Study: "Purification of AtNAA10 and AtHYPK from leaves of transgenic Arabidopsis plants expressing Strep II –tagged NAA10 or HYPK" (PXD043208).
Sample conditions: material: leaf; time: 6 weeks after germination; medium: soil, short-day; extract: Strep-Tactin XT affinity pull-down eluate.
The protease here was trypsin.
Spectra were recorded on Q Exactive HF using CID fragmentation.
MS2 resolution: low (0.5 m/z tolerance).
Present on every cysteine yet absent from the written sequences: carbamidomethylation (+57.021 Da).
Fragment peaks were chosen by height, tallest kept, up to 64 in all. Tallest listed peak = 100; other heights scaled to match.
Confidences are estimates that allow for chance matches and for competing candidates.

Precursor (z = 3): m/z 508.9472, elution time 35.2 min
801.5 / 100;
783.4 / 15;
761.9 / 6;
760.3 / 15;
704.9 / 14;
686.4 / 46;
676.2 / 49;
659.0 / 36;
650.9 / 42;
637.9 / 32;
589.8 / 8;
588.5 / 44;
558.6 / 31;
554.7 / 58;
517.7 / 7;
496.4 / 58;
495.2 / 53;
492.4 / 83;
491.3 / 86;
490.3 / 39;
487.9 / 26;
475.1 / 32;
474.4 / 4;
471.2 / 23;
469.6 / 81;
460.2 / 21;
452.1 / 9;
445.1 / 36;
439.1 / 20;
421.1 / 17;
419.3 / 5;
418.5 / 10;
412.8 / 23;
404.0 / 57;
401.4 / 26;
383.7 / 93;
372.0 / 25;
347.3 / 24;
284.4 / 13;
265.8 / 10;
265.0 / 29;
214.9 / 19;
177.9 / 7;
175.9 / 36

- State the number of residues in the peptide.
  Its length is 14 residues.

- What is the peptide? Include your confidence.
  TLREHKGDAVAATR
Est. probability: 99%

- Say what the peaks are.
  b8++: 469.6
b10++: 554.7
b13++: 676.2
y6: 588.5
y9++: 445.1
y3: 347.3
b8-H2O++: 460.2
y8: 760.3
b11++: 589.8

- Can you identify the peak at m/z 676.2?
  The ion b13++ accounts for m/z 676.2: the first 13 residues (TLREHKGDAVAAT), charge 2+.